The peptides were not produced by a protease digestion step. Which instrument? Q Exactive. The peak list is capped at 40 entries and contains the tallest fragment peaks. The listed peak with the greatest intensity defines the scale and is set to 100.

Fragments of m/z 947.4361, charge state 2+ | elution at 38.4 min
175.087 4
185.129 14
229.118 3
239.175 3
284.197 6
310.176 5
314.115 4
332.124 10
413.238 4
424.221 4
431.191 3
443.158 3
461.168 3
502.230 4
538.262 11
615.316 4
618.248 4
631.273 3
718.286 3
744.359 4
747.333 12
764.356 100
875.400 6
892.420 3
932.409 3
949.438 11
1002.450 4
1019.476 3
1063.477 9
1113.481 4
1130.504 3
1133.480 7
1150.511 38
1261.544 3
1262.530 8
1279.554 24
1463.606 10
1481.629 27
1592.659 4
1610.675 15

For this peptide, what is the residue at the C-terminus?
K (lysine).

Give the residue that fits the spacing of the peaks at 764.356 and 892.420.
Subtraction gives 128.064, which matches the residue mass of glutamine (Q) (128.059).

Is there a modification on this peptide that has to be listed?
Modifications to report: none.

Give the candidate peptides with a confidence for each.
ISVEWESNGQPENNYK (prob. 0.99)

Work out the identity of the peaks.
int. VE at 229.12 | y2 at 310.18 | y3 at 424.22 | int. SVEW at 502.23 | y4 at 538.26 | b5 at 615.32 | int. PENNY at 618.25 | y11-H2O(2+) at 631.27 | b6 at 744.36 | y6-NH3 at 747.33 | y6 at 764.36 | y7-NH3 at 875.40 | y7 at 892.42 | y8-NH3 at 932.41 | y8 at 949.44 | b9 at 1002.45 | y9 at 1063.48 | b10-NH3 at 1113.48 | b10 at 1130.50 | y10-NH3 at 1133.48 | y10 at 1150.51 | y11-H2O at 1261.54 | y11-NH3 at 1262.53 | y11 at 1279.55